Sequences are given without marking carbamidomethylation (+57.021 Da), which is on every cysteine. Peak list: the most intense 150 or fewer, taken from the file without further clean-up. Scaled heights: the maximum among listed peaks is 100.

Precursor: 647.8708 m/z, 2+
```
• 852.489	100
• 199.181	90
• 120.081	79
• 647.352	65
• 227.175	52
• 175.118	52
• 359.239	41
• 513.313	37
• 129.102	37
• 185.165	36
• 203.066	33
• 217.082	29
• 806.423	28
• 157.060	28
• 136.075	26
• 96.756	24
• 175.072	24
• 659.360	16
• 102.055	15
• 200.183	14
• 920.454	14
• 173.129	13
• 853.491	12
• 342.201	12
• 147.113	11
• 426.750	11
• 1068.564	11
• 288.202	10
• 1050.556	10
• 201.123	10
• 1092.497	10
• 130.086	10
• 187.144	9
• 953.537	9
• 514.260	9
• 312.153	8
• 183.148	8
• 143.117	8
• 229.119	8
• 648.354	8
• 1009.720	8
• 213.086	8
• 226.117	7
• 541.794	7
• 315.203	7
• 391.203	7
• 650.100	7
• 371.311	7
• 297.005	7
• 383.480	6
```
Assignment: LLDTPIEPIQR 99%
Monoisotopic mass: 1293.7293 Da | Matched intensity: 39% | Bond coverage: 5 of 10 | From protein: RNA helicase (TRIADDRAFT_58600, B3S353) | Neutral mass: 1293.727 Da | Order not fixed by the main ion series: P5-E7, P8-Q10
Matched peaks:
y1	175.118
y4	513.313
y7	852.489
y7^2	426.750
y8	953.537
y9	1068.564
b2	227.175
b3	342.201
y9-H2O	1050.556
a2	199.181
immonium E	102.055
a2 iso1	200.183
y7 iso1	853.491

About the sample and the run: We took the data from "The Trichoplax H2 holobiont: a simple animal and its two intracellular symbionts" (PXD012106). The specimen is from Trichoplax sp. H2. The sample: material: whole animals. The digest was prepared with trypsin. Instrument and fragmentation method: Q Exactive, HCD.